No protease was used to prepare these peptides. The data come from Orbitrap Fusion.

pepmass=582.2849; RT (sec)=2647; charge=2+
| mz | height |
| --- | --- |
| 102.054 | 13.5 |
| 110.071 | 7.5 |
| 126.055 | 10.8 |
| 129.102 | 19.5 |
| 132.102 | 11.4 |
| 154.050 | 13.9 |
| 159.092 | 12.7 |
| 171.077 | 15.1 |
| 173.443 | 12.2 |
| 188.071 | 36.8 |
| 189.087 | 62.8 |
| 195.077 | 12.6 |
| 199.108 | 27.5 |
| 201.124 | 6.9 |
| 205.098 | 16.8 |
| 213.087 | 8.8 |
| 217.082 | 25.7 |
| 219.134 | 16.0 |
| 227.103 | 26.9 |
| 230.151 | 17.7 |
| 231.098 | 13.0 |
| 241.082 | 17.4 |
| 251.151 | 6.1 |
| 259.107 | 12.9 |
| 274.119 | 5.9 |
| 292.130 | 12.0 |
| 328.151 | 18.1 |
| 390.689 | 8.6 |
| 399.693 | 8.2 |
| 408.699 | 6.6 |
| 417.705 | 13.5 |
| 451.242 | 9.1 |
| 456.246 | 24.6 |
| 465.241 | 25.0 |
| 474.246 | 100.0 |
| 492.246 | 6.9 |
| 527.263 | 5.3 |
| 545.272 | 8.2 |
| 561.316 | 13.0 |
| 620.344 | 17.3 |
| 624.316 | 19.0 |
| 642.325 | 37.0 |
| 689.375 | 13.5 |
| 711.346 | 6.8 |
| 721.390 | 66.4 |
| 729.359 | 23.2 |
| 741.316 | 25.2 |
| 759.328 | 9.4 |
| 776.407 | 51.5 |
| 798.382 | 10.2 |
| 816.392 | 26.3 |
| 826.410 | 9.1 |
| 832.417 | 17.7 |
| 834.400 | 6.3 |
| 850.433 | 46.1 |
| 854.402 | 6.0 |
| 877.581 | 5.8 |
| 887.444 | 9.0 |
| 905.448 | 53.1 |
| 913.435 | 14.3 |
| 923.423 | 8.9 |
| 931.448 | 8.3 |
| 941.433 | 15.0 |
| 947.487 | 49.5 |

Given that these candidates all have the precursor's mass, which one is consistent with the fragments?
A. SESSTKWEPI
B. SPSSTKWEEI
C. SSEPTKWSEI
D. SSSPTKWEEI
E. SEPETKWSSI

E, i.e. SEPETKWSSI. Matching the b and y ions to the spectrum gives 4 for A, 1 for B, 3 for C, 1 for D and 9 for E.

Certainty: secure
Fragment matches: 132.102 = y1; 219.134 = y2; 492.246 = y4; 620.344 = y5; 721.390 = y6; 850.433 = y7; 947.487 = y8; 474.246 = y8^2; 217.082 = b2; 201.124 = y2-H2O; 832.417 = y7-H2O; 465.241 = y8-H2O^2; 328.151 = b6-NH3^2; 189.087 = a2; 456.246 = int. PETK; 545.272 = int. ETKW; 642.325 = int. PETKW; 729.359 = int. PETKWS; 102.054 = immonium E; 159.092 = immonium W